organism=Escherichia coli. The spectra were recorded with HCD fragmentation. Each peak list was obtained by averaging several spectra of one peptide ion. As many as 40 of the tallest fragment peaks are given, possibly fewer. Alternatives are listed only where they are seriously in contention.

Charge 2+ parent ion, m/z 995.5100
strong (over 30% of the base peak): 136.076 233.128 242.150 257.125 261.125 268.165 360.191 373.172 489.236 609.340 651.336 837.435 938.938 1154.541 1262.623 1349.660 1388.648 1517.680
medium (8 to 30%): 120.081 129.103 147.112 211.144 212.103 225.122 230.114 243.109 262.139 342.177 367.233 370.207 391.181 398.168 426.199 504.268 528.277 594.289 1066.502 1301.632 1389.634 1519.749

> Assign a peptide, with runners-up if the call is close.
IQQTGLSPVNDSVFIEDK (0.99)

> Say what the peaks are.
120.081 is Imm-F | 129.103 is y1-H2O | 147.112 is y1 | 212.103 is internal QT-H2O | 225.122 is b2-NH3 | 230.114 is internal QT | 242.150 is b2 | 257.125 is internal QQ | 262.139 is y2 | 370.207 is b3 | 373.172 is y3-H2O | 391.181 is y3 | 426.199 is internal PVND | 504.268 is y4 | 528.277 is b5 | 651.336 is y5 | 837.435 is y7 | 1066.502 is y9 | 1262.623 is y11 | 1349.660 is y12 | 1519.749 is y14

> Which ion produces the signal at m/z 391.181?
m/z 391.181 is y3: the last 3 residues (EDK), charge 1+.

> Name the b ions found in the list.
b2, b3 and b5.

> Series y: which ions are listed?
y1, y2, y3, y4, y5, y7, y9, y11, y12 and y14.